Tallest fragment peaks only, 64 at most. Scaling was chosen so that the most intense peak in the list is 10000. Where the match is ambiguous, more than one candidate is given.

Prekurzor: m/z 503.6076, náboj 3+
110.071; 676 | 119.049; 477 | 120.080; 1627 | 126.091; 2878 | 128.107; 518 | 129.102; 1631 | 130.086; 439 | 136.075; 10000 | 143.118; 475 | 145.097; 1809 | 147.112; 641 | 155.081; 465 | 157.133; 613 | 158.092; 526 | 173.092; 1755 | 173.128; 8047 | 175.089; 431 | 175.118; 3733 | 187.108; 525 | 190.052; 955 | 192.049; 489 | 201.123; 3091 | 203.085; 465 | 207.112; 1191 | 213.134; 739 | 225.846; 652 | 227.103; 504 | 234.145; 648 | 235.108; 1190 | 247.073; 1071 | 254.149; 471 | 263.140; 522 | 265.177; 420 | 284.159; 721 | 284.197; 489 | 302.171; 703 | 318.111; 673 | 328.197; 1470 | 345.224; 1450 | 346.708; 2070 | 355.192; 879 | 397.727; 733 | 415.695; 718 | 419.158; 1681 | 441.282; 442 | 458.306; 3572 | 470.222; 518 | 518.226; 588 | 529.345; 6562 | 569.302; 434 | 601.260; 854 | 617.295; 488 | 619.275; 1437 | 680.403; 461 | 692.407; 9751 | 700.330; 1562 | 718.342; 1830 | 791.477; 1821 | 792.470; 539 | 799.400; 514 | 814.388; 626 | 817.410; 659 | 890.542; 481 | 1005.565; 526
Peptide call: TVTAMDVVYALK[Acetyl]R
Confidence: fairly high
Mods: acetylation on K12
Theoretical neutral mass: 1507.8069 Da
Error: -3.9 ppm
Protein: Histone H4 (H4C1, P62805)
Organism: Homo sapiens
Ion assignments: 126.091 [imm K(ac)-NH3], 136.075 [imm Y], 143.118 [imm K(ac)], 145.097 [int TA-CO], 155.081 [int TA-H2O], 158.092 [y1-NH3], 173.092 [int TA], 173.128 [a2], 175.089 [int AM-CO], 175.118 [y1], 201.123 [b2], 203.085 [int AM], 207.112 [int YA-CO], 235.108 [int YA], 247.073 [int MD], 263.140 [int VY], 265.177 [y4++], 284.159 [b3-H2O], 284.197 [int LK[Acetyl]], 302.171 [b3], 318.111 [int AMD], 328.197 [y2-NH3], 345.224 [y2], 346.708 [y5++], 419.158 [int TAMD], 441.282 [y3-NH3], 458.306 [y3], 529.345 [y4], 601.260 [b6-H2O], 619.275 [b6], 692.407 [y5], 700.330 [b7-H2O], 718.342 [b7], 791.477 [y6], 799.400 [b8-H2O], 817.410 [b8], 890.542 [y7], 1005.565 [y8]

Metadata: This sample is of Homo sapiens origin. Digest: trypsin. Acquisition details: instrument Q Exactive, fragmentation HCD.